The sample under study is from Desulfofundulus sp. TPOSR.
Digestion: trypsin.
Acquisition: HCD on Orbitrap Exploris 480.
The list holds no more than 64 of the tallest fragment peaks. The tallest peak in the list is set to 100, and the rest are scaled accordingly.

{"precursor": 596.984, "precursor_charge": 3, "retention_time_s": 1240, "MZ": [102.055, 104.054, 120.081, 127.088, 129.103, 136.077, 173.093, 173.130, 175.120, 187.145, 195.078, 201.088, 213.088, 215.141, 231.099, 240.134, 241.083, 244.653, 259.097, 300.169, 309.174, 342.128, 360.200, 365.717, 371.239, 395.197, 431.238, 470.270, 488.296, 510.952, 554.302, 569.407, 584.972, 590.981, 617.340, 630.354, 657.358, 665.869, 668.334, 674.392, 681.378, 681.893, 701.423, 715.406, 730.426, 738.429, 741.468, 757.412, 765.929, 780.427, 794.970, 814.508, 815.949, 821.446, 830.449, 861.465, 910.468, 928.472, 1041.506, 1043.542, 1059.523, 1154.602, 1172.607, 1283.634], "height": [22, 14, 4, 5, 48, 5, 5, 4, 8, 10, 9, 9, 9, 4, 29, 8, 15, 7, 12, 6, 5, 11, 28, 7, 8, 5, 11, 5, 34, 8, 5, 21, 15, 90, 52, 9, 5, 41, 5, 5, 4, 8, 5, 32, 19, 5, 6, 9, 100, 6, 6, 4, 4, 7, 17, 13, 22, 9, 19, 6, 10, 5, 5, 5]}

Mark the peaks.
175.12 y1 +R, 360.20 y3 +GQ, 488.30 y4 +K, 244.65 y4++, 617.34 y5 +E, 309.17 y5++, 730.43 y6 +I, 365.72 y6++, 861.47 y7 +M, 431.24 y7++, 630.35 y10++ +RLE, 665.87 y11++ +A, 715.41 y12++ +V, 765.93 y13++ +T, 510.95 y13+++, 830.45 y14++ +E, 259.10 b2 +EE, 928.47 b8, 1059.52 b9 +M, 1172.61 b10 +I, 300.17 y5-H2O++, 657.36 y11-NH3++, 757.41 y13-NH3++, 821.45 y14-H2O++, 241.08 b2-H2O, 342.13 b3-H2O, 668.33 b6-H2O, 910.47 b8-H2O, 1041.51 b9-H2O, 1154.60 b10-H2O, 1283.63 b11-H2O, 102.06 a1, 231.10 a2, 590.98 precursor-H2O+++, 104.05 imm M

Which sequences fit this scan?
EETVARLEMIEKGQR
Chance of being right: 0.99